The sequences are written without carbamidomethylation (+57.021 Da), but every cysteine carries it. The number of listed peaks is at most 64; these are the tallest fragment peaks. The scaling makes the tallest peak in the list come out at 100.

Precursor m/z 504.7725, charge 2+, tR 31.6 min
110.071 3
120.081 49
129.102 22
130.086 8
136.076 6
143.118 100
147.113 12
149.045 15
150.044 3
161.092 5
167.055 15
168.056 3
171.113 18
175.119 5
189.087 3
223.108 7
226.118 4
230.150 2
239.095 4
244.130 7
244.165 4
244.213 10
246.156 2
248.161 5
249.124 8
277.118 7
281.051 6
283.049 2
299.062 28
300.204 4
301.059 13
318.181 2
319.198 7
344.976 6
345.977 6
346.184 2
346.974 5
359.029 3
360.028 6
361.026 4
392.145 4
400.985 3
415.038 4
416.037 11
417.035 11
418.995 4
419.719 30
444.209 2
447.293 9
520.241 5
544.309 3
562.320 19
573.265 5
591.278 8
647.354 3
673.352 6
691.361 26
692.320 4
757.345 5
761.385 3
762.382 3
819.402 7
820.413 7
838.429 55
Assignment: GIFEDKATK (firm, 99%)
Mods: none | Formula: C45H73N11O15 | Mass error: +1.7 ppm | Cleavages seen: 7 of 8 | Neutral mass: 1007.530 Da
Peak labels: 120.081 (Imm-F), 129.102 (y1-H2O), 130.086 (y1-NH3), 143.118 (a2), 147.113 (y1), 171.113 (b2), 230.150 (y2-H2O), 244.130 (int DK), 248.161 (y2), 249.124 (int FE-CO), 277.118 (int FE), 318.181 (b3), 319.198 (y3), 346.184 (y6^2), 392.145 (int FED), 419.719 (y7^2), 444.209 (int EDKA), 447.293 (y4), 520.241 (int FEDK), 544.309 (y5-H2O), 562.320 (y5), 673.352 (y6-H2O), 691.361 (y6), 761.385 (b7), 820.413 (y7-H2O), 838.429 (y7)

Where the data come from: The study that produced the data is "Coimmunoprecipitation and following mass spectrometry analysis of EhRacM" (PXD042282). The sample was obtained from Entamoeba histolytica HM-1:IMSS. Protease: trypsin. Instrument: Orbitrap Fusion Lumos.